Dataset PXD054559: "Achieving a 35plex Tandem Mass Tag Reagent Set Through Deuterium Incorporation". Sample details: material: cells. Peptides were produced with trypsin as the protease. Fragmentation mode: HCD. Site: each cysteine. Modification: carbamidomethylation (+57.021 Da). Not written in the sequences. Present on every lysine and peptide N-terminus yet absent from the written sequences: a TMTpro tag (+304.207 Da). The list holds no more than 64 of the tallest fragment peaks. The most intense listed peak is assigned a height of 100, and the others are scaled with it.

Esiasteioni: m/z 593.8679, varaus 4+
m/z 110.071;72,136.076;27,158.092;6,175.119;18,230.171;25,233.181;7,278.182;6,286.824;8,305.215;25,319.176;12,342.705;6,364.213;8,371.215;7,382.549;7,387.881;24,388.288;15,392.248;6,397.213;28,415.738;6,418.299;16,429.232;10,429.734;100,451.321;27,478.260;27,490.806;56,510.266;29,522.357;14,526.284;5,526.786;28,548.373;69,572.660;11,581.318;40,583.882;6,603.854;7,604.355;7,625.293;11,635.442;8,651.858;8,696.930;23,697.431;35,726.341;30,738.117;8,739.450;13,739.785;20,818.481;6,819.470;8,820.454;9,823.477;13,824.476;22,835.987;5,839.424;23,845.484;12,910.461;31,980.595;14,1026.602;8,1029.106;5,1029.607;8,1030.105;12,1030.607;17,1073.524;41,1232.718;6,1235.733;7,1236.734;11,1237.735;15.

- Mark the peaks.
  y1 (451.321); y2 (548.373); y4++ (583.882); y6++ (696.930); y8++ (818.481); b3++ (490.806); b5++ (603.854); tag ion (305.215); b5++ M+1 (604.355); y6++ M+1 (697.431)

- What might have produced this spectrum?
  1. KQDPEWKPK (secure, 99%)
Probable second peptide in the scan: RHEMPPHIYAITDTAYR/4 at m/z 594.56, with y1 (175.119); y4 (510.266); y5 (625.293); y6 (726.341); y7 (839.424); y8 (910.461); y9 (1073.524)